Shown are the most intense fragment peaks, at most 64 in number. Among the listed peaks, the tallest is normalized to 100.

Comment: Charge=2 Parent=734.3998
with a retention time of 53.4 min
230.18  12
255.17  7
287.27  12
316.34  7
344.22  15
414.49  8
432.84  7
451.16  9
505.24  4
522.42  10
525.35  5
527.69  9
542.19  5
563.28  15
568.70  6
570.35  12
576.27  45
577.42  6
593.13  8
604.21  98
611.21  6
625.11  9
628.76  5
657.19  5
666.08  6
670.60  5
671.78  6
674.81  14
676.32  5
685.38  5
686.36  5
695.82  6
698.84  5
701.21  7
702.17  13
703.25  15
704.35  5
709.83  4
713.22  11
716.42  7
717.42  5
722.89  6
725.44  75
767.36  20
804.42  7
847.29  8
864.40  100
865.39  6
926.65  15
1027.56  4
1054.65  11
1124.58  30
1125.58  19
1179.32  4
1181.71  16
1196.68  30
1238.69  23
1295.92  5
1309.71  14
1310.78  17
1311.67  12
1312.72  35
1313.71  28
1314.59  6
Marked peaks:
  414.49 y_4
  542.19 y_5
  767.36 y_7
  864.40 y_8
  432.84 y_8++
  1027.56 y_9
  1124.58 y_10
  1181.71 y_11
  287.27 b_1
  344.22 b_2
  604.21 b_4
  701.21 b_5
  926.65 b_7
  1054.65 b_8
  1196.68 b_10
  255.17 y_2-NH3
  525.35 y_5-NH3
  316.34 a_2
  576.27 a_4
  725.44 precursor-H2O++
  865.39 y_8 isotope
Candidate: (+229.16)-GGPYPPQQAAPR
ID confidence: 99%
Modified residues: a TMT 6/10/11-plex tag on the N-terminus
Molecular formula: C63[13C]4H103N18[15N]O18
Calculated mass: 1466.7833 Da
Bond coverage: 8 of 11
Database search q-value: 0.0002
Protein match: Eukaryotic translation initiation factor 4G (PAPYR_1561, A0ABQ8URW8)

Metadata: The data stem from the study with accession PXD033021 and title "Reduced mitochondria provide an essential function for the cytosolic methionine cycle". Species: Paratrimastix pyriformis. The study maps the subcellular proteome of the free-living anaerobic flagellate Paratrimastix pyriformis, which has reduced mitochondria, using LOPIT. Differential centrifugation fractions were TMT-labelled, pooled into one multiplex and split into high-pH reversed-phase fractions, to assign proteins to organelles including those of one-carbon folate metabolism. The sample: material: cells; tmt channels: differential centrifugation subcellular fractions (LOPIT). Enzyme: trypsin. MS/MS on Orbitrap Fusion, fragmentation by CID. Expect fragment mass errors of up to 0.5 m/z.